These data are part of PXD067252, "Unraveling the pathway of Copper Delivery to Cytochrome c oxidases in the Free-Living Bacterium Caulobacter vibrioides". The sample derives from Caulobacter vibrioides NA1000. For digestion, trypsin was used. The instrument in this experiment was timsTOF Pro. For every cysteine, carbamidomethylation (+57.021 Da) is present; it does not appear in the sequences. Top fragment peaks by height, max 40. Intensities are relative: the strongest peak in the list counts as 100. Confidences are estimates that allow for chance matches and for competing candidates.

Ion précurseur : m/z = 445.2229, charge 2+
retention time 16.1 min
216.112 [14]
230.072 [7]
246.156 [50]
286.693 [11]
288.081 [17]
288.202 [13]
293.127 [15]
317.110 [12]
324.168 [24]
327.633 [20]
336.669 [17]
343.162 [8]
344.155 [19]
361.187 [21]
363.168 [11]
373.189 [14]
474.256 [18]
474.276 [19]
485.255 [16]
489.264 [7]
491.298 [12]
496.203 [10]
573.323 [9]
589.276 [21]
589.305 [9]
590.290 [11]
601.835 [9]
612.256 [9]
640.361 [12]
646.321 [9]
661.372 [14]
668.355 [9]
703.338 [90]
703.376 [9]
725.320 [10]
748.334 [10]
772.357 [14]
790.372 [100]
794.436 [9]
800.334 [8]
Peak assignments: y2 = 246.156; SGGD internal = 317.110; y7-H2O²⁺ = 343.162; y3-NH3 = 344.155; y3 = 361.187; y4 = 474.276; y5 = 589.305; y6 = 646.321; y7 = 703.338; y8-H2O = 772.357; y8 = 790.372
Top hit: VSGGDLDAR
How sure: 99%
Modifications: none
Chemical formula: C35H60N12O15
Monoisotopic mass: 888.4301 Da
Intensity explained: 49%
Bonds covered: 7 of 8
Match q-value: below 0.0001
Protein: histidine kinase (ntrY, A0A0H3C8W0)
Taxon: Caulobacter vibrioides
Residues whose order the peaks leave open: A8-R9